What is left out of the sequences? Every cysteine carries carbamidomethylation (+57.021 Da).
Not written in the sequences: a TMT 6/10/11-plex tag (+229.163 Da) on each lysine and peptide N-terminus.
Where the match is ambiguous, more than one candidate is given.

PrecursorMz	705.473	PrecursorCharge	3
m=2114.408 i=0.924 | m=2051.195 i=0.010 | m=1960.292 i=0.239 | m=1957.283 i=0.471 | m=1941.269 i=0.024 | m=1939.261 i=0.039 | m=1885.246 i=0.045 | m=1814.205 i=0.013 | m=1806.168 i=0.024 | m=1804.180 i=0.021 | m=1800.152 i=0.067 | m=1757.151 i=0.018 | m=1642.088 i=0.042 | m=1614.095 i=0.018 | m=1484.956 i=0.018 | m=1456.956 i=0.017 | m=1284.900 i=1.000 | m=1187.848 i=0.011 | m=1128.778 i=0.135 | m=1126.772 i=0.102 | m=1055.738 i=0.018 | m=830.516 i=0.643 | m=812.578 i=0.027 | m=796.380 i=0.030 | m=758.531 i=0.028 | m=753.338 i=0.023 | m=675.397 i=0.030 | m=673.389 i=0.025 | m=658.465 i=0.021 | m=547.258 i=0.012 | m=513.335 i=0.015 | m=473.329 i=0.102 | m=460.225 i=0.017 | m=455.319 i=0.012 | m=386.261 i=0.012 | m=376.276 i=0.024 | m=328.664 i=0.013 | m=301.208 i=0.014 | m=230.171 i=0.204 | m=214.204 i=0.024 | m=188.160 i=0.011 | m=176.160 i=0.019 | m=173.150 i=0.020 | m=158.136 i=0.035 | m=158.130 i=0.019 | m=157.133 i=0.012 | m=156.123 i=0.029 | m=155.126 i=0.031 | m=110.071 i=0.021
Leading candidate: AKGDPKKPK - 0.99
Modifications: only the fixed ones
Chemical formula: C83[13C]20H177N18[15N]5O22
Intensity explained: 65%
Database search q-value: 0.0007
Measured neutral mass: 2113.397 Da
Residues the ladder does not order: G3-D4
Explained peaks: 376.276 is y1; 473.329 is y2; 1187.848 is y4; 1284.900 is y5; 1456.956 is y7; 1814.205 is y8; 301.208 is b1; 658.465 is b2; 830.516 is b4; 1642.088 is b7; 455.319 is y2-H2O; 812.578 is y3-H2O; 1614.095 is a7; 2114.408 is precursor; 230.171 is whole tag

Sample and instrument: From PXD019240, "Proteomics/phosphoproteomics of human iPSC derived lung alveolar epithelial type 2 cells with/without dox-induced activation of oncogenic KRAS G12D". Biological source: Homo sapiens. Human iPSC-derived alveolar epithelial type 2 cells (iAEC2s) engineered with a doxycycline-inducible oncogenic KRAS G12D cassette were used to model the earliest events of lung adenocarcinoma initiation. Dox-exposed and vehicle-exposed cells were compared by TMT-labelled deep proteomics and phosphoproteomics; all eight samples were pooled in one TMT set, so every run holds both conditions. Recorded for this sample: strain: iPSC line with NKX2-1 GFP and SFTPC tdTomato reporters; material: iPSC-derived alveolar epithelial type 2 cells; genotype: doxycycline-inducible KRAS G12D in AAVS1; extract: whole proteome; tmt mix: doxycycline vs vehicle. Proteolysis was carried out with trypsin. The peptides were measured on Q Exactive HF-X. Fragments with a clear isotope pattern were recalculated as singly charged ions.